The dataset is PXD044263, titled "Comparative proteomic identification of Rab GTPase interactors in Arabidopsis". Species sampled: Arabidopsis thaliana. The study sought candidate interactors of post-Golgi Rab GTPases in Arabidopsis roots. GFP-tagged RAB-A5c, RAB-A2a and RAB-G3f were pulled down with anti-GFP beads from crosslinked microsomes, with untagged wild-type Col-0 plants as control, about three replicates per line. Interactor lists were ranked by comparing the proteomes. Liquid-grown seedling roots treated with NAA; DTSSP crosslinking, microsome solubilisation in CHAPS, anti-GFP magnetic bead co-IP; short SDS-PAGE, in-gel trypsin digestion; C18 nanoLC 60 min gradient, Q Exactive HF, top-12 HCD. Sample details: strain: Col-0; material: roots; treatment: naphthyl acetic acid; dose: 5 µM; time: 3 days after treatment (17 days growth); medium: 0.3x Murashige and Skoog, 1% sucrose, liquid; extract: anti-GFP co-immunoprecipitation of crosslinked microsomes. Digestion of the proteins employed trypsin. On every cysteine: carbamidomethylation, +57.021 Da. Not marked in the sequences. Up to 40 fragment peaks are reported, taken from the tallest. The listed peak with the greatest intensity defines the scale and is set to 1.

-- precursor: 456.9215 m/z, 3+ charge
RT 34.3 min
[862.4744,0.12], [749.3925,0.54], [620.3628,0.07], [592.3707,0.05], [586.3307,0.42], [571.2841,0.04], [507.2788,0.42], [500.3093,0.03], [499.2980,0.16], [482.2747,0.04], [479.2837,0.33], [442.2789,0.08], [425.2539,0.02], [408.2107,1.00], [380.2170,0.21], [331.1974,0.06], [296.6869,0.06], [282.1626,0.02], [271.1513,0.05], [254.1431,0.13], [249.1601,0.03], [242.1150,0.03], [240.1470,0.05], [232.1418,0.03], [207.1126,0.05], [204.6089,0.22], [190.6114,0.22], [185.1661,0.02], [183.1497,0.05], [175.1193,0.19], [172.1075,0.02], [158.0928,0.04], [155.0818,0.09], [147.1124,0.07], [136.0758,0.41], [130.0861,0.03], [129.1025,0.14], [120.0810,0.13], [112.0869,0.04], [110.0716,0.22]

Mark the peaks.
{"b4": 408.21, "y7": 749.39, "y6": 586.33, "b5": 507.28, "imm(Y)": 136.08, "a5": 479.28, "imm(H)": 110.07, "b4^2": 204.61, "a4": 380.22, "y1": 175.12, "y5": 499.30, "b5^2": 254.14, "y8": 862.47, "GP internal": 155.08, "y4": 442.28, "b6": 620.36, "a6": 592.37, "b3": 271.15, "imm(R-NH3)": 112.09, "y1-NH3": 158.09, "y5-NH3": 482.27, "SGP internal": 242.12, "y2": 232.14, "y4-NH3": 425.25}

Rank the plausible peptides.
RGGHVIYSGPLGR, probability 99%

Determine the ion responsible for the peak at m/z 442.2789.
The ion observed at m/z 442.2789 is y4. It represents the last 4 residues (PLGR), charge 1+.

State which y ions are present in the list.
y1, y2, y4, y5, y6, y7 and y8.

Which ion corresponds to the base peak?
The peak at m/z 408.2107 belongs to b4, i.e. the first 4 residues (RGGH), charge 1+.

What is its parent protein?
ABC transporter G family member 35 (ABCG35, Q7PC86), residues 1067 to 1079 (not unique: other genes encoding it, 3).